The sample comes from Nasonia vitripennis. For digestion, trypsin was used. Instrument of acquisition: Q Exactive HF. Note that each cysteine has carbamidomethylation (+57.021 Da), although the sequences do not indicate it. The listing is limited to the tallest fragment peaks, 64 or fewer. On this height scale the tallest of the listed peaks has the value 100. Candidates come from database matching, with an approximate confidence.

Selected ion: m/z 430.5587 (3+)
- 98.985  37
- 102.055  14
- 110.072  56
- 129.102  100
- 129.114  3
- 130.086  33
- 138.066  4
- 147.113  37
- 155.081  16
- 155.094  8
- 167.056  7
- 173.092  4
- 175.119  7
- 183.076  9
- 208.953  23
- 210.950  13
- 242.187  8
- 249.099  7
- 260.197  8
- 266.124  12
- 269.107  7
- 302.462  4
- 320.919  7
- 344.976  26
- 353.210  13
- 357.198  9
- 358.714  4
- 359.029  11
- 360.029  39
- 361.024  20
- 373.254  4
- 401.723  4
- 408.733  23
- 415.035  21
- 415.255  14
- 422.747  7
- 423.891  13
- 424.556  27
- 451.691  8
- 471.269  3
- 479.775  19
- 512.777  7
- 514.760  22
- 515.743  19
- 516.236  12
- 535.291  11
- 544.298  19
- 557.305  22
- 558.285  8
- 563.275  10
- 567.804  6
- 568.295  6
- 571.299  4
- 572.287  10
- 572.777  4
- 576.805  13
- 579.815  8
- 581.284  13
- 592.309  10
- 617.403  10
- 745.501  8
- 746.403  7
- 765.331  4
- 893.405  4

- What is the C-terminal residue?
  Lysine, symbol K.

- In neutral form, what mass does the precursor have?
  By the relation M = (m/z − 1.00728) × 3, M is 1288.654 Da.

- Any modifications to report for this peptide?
  None.

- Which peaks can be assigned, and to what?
  147.113 = y1+, 260.197 = y2+, 512.777 = y8++, 576.805 = y9++, 266.124 = b2+, 451.691 = b7++, 515.743 = b8++, 572.287 = b9++, 129.102 = y1-H2O+, 130.086 = y1-NH3+, 242.187 = y2-H2O+, 567.804 = y9-H2O++, 568.295 = y9-NH3++, 249.099 = b2-NH3+, 563.275 = b9-H2O++, 424.556 = prec-H2O+++, 110.072 = Imm-H, 129.114 = Imm-R

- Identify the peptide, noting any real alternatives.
  HQSDRYDKLK
How sure: 0.99

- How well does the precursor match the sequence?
  Computed m/z 430.5581, giving +1.4 ppm error.

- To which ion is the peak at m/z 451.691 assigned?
  The ion b7++ accounts for m/z 451.691: the first 7 residues (HQSDRYD), charge 2+.

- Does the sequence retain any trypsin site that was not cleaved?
  2 missed, following R5 and K8.